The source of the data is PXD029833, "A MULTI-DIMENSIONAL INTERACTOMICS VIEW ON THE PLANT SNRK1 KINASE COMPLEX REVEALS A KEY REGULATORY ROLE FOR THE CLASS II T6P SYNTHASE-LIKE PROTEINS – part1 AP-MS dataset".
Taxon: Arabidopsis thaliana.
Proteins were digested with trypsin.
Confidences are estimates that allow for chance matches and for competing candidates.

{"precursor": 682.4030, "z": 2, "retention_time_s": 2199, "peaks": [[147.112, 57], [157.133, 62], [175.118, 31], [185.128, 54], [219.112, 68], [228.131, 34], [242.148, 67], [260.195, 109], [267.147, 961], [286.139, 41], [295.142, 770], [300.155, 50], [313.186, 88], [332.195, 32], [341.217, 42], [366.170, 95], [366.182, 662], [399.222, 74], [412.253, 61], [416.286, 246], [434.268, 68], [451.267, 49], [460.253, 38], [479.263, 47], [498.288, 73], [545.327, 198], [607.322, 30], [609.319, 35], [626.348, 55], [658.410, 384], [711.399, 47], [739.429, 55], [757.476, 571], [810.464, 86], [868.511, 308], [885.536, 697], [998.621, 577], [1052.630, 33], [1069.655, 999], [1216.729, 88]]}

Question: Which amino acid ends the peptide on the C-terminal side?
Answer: K, lysine.

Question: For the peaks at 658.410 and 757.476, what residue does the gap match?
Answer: The peaks are 99.066 apart, matching valine (V) with residue mass 99.068.

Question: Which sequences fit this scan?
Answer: FFALQVLEGVIK [0.99]

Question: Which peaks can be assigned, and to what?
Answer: 1069.655 (y10); 267.147 (a2); 295.142 (b2); 885.536 (y8); 366.182 (b3); 998.621 (y9); 757.476 (y7); 658.410 (y6); 868.511 (y8-NH3); 416.286 (y4); 545.327 (y5); 260.195 (y2); 1216.729 (y11); 313.186 (int(ALQ)); 399.222 (int(VLEG)); 434.268 (y8-H2O^2+); 219.112 (int(FA)); 242.148 (int(LQ)); 157.133 (int(AL-CO)); 412.253 (int(ALQV)); 147.112 (y1); 185.128 (int(AL)); 300.155 (int(LEG)); 451.267 (a4); 479.263 (b4); 341.217 (int(LQV)); 286.139 (int(EGV)); 460.253 (int(FALQ)); 228.131 (int(QV)); 1052.630 (y10-NH3); 332.195 (int(FAL)); 607.322 (b5)